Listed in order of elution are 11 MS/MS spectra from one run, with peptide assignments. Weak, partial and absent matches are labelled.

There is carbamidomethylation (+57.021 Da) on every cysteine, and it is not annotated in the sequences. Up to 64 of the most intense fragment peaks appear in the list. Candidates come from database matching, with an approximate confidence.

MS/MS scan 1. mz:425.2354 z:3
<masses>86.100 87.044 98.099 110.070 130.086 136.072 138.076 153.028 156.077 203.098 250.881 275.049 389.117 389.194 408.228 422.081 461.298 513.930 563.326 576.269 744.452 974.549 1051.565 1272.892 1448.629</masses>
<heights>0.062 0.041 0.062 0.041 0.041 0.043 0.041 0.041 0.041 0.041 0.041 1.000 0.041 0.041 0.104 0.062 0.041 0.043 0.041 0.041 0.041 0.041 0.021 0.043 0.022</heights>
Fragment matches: no assignments
ID: no reliable match

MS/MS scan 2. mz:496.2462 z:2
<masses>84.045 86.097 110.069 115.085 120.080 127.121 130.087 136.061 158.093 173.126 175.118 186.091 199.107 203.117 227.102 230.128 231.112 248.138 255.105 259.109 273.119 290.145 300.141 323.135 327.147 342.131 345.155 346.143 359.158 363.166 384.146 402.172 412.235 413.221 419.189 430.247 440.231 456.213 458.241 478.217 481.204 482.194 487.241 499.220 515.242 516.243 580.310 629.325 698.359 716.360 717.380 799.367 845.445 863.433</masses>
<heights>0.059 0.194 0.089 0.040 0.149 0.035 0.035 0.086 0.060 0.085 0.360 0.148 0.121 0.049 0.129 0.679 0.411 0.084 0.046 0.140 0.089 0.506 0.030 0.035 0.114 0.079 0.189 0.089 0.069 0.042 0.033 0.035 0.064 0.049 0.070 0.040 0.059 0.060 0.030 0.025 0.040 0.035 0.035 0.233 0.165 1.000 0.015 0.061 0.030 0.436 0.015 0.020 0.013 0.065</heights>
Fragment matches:
  84.045 Imm-E-H2O
  86.097 Imm-L/I
  120.080 Imm-F
  158.093 y1-NH3
  175.118 y1
  199.107 int. PE-CO
  227.102 int. PE
  248.138 a2
  259.109 b2-NH3
  273.119 y2-NH3
  290.145 y2
  342.131 int. PED
  345.155 b3-H2O
  346.143 b3-NH3
  363.166 b3
  419.189 y3
  458.241 b4-H2O
  487.241 precursor-H2O++
  499.220 y4-NH3
  516.243 y4
  629.325 y5
  716.360 y6
  799.367 b7-H2O
  863.433 y7
ID: QFSIPEDR
Probability correct: 99%
Molecular formula: C43H66N12O15
Error: +0.8 ppm
Backbone bonds with an ion: 7 of 7

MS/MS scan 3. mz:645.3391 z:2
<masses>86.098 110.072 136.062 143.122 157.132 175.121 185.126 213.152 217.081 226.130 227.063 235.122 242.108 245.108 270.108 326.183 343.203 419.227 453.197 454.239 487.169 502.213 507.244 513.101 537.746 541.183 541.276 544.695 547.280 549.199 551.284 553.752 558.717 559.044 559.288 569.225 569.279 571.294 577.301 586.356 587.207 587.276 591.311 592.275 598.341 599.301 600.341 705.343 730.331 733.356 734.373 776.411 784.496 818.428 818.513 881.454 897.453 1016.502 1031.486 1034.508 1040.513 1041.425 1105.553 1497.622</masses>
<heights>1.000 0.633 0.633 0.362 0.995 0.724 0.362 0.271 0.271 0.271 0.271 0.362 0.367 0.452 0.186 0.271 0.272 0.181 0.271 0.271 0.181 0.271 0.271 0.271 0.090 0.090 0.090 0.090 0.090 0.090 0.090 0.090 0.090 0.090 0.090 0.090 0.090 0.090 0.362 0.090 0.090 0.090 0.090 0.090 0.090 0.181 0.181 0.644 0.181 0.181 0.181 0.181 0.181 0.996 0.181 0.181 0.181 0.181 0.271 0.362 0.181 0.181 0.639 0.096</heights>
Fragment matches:
  86.098 Imm-L/I
  157.132 a2
  175.121 y1
  185.126 b2
  217.081 int. SE
  343.203 b4
  454.239 b5-H2O
  559.288 y5-H2O
  577.301 y5
  705.343 y6
  818.428 y7
  1016.502 y9-H2O
  1034.508 y9
  1105.553 y10
ID: ALASEIQTSVDR
Probability correct: 99%
Molecular formula: C53H92N16O21
Error: +1.0 ppm
Backbone bonds with an ion: 7 of 11

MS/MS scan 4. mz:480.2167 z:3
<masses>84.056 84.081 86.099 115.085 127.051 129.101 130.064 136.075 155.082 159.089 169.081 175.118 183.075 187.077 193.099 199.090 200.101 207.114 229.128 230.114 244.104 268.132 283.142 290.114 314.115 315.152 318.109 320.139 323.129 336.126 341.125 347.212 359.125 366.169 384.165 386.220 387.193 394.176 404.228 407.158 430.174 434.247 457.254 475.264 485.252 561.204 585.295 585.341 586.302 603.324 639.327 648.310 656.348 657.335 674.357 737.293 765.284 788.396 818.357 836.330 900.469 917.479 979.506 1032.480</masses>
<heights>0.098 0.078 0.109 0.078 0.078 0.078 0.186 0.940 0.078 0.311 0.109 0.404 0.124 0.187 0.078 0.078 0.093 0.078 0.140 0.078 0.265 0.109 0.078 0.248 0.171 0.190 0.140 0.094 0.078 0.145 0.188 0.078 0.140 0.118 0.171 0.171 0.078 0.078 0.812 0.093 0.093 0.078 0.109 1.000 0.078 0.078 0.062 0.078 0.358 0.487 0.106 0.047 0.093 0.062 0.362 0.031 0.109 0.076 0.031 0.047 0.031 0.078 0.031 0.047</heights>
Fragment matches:
  136.075 Imm-Y
  175.118 y1
  200.101 int. AQ
  229.128 y2-NH3
  230.114 int. AGT
  315.152 int. GWA
  318.109 b3-H2O
  336.126 b3
  347.212 y3
  386.220 y4-H2O
  387.193 y4-NH3
  404.228 y4
  407.158 b4
  430.174 int. ADGW
  457.254 y5-H2O
  475.264 y5
  561.204 b6-H2O
  585.295 y6-H2O
  586.302 y6-NH3
  603.324 y6
  656.348 y7-H2O
  657.335 y7-NH3
  674.357 y7
  737.293 a7
  765.284 b7
  836.330 b8
  917.479 y9
  1032.480 y10
ID: DGYADGWAQAGTAR
Probability correct: 99%
Molecular formula: C61H87N19O22
Error: +0.7 ppm
Backbone bonds with an ion: 9 of 13

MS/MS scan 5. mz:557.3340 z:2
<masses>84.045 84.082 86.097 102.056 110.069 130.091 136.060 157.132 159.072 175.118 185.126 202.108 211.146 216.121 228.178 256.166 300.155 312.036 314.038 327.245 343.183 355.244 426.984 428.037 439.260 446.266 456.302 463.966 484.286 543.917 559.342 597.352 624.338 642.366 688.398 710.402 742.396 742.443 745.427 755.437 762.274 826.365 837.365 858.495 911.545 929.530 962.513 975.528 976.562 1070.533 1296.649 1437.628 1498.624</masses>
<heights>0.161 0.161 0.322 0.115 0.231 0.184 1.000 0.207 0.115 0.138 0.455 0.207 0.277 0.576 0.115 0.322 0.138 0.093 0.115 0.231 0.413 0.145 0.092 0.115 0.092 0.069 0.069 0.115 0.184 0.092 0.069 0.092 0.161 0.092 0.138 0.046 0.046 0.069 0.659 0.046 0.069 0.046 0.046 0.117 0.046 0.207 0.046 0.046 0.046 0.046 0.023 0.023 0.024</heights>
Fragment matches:
  84.045 Imm-E-H2O
  86.097 Imm-L/I
  102.056 Imm-E
  157.132 a2
  175.118 y1
  185.126 b2
  228.178 a3
  256.166 b3
  300.155 int. IGE
  446.266 y4
  559.342 y5
  688.398 y6
  745.427 y7
  858.495 y8
  911.545 y9-H2O
  929.530 y9
ID: LAAIGELVTAR
Probability correct: 99%
Molecular formula: C49H88N14O15
Error: -1.7 ppm
Backbone bonds with an ion: 7 of 10

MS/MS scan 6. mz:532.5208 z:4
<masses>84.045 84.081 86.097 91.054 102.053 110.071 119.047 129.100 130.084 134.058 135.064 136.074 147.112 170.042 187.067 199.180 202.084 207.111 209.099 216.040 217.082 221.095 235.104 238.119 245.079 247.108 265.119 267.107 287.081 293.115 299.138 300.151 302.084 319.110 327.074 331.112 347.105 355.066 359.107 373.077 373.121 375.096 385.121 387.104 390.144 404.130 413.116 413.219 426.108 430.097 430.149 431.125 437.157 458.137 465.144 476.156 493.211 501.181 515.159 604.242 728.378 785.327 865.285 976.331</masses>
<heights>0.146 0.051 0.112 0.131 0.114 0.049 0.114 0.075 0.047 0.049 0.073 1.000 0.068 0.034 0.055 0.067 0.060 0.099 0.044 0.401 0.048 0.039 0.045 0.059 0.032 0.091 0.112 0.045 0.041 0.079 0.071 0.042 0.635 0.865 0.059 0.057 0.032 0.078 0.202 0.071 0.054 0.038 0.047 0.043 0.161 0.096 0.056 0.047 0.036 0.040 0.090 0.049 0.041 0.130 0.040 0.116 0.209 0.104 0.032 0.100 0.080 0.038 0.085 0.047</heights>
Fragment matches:
  84.045 Imm-E-H2O
  84.081 Imm-K-NH3
  86.097 Imm-L/I
  102.053 Imm-E
  110.071 Imm-H
  129.100 y1-H2O
  130.084 y1-NH3
  147.112 y1
  199.180 a2
  207.111 y3++
  413.219 y3
  728.378 y6
ID: ILIGEVTNVDESEPFAHEK
Probability correct: 60%
Runners-up: another sequence or form (confidence 40%)

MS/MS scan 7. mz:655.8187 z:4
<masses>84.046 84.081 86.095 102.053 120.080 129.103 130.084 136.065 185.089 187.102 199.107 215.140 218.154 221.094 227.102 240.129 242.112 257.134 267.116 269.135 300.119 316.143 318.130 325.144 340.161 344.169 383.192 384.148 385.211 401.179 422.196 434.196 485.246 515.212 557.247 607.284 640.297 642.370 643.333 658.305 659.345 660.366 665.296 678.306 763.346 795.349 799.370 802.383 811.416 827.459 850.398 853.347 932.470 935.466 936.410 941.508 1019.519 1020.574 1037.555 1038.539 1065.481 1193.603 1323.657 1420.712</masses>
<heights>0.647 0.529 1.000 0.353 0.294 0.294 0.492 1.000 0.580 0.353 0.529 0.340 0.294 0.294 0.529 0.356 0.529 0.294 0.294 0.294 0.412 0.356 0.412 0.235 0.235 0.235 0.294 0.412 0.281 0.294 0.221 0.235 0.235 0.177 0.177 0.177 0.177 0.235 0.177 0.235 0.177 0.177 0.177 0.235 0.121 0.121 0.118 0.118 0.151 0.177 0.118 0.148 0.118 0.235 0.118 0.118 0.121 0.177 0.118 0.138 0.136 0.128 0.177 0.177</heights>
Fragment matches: no assignments
ID: unassigned

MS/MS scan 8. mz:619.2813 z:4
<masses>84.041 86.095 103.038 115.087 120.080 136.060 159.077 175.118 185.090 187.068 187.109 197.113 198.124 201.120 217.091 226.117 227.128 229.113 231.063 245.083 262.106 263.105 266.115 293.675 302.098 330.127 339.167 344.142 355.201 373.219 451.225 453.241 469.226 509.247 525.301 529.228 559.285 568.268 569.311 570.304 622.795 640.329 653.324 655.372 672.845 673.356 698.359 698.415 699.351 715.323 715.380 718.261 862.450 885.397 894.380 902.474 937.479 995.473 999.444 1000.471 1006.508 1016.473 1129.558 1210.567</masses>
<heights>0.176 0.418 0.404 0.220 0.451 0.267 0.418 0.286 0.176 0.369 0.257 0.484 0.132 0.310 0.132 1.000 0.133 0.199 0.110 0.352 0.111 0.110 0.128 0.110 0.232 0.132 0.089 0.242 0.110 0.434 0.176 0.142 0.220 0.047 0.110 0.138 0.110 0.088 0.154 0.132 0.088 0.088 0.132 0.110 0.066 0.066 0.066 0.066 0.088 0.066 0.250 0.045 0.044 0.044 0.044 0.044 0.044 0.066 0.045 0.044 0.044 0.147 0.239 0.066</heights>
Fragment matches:
  84.041 Imm-E-H2O
  86.095 Imm-L/I
  120.080 Imm-F
  159.077 a2
  175.118 y1
  187.068 b2
  293.675 y5++
  302.098 b3
  330.127 int. DDV
  344.142 int. DLD
  373.219 y3
  451.225 y8++
  453.241 int. PQIN
  569.311 y5-NH3
  622.795 y11++
  698.359 y6-NH3
  715.380 y6
  1016.473 y9
  1129.558 y10
ID: DADPQINFDDVDLDADEGRPTR
Probability correct: 90%
Molecular formula: C102H156N30O42
Error: -1.3 ppm
Backbone bonds with an ion: 10 of 21

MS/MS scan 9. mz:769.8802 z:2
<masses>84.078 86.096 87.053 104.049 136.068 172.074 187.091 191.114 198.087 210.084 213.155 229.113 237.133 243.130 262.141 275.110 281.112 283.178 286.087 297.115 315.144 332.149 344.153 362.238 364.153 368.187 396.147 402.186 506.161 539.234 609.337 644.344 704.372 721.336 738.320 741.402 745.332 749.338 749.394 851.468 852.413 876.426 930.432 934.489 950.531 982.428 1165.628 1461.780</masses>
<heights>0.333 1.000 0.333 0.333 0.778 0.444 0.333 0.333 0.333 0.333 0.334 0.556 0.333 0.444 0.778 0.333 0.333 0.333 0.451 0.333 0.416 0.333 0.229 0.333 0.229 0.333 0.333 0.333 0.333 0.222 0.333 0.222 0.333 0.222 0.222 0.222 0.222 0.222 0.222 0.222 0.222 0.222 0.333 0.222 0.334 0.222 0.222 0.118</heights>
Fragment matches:
  86.096 Imm-L/I
  87.053 a1
  172.074 b2
  262.141 y2
  275.110 a3
  286.087 b3-NH3
  364.153 int. ESF
  609.337 y5
  704.372 y14-NH3++
  721.336 y6-NH3
  851.468 y7
  930.432 b10
  950.531 y8
  1165.628 y11
ID: NGMASGAVIESFLDK
Probability correct: 90%
Molecular formula: C66H107N17O23S
Error: +0.8 ppm
Backbone bonds with an ion: 6 of 14

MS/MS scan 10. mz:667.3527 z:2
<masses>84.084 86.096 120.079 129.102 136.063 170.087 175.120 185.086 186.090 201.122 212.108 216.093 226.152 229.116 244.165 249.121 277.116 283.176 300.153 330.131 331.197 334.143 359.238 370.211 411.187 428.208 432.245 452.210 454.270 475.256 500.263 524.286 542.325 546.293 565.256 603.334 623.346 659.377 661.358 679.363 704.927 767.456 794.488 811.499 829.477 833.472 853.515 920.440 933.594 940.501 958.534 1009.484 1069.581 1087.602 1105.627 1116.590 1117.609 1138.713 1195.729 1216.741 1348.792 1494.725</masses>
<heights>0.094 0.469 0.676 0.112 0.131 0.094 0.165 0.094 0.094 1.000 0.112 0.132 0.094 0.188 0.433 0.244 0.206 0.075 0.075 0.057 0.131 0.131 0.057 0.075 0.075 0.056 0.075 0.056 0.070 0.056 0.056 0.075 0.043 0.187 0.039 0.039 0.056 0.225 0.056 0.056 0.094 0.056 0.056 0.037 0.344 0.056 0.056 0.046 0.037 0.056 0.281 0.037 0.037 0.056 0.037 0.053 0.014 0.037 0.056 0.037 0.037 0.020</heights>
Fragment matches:
  84.084 Imm-K-NH3
  86.096 Imm-L/I
  120.079 Imm-F
  129.102 y1-H2O
  201.122 a2
  216.093 int. NT
  226.152 y2-H2O
  229.116 b2
  244.165 y2
  249.121 int. FE-CO
  277.116 int. FE
  300.153 int. EGL
  331.197 y3
  334.143 int. FEG
  432.245 y4
  546.293 y5
  659.377 y6
  811.499 y8-H2O
  829.477 y8
  940.501 y9-H2O
  958.534 y9
  1087.602 y10-H2O
  1105.627 y10
ID: DLFEGLLNTSPK
Probability correct: 99%
Molecular formula: C60H96N14O20
Error: -1.3 ppm
Backbone bonds with an ion: 8 of 11

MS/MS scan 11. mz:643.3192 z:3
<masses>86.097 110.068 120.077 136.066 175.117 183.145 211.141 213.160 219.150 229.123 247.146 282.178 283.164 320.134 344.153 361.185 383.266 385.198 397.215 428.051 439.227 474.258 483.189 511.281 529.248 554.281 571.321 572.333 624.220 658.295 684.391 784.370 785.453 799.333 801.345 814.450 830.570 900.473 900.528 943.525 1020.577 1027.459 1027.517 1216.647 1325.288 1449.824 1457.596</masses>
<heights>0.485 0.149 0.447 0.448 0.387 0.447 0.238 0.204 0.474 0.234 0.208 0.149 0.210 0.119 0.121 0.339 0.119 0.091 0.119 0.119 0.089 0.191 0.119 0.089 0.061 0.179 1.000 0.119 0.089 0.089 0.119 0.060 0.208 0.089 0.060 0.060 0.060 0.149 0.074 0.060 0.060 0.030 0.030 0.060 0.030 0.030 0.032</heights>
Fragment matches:
  86.097 Imm-L/I
  120.077 a1
  175.117 y1
  183.145 int. LP-CO
  211.141 int. LP
  219.150 a2
  229.123 y4-NH3++
  247.146 b2
  282.178 int. PLA
  344.153 y3-NH3
  361.185 y3
  474.258 y4
  483.189 int. FYGD
  554.281 y5-NH3
  571.321 y5
  572.333 y5 isotope
  684.391 y6
  785.453 y7
  900.473 y8
ID: FVEFYGDGLDTLPLADR
Probability correct: 99%
Molecular formula: C89H130N20O28
Error: -0.3 ppm
Backbone bonds with an ion: 8 of 16

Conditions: The digesting enzyme was trypsin.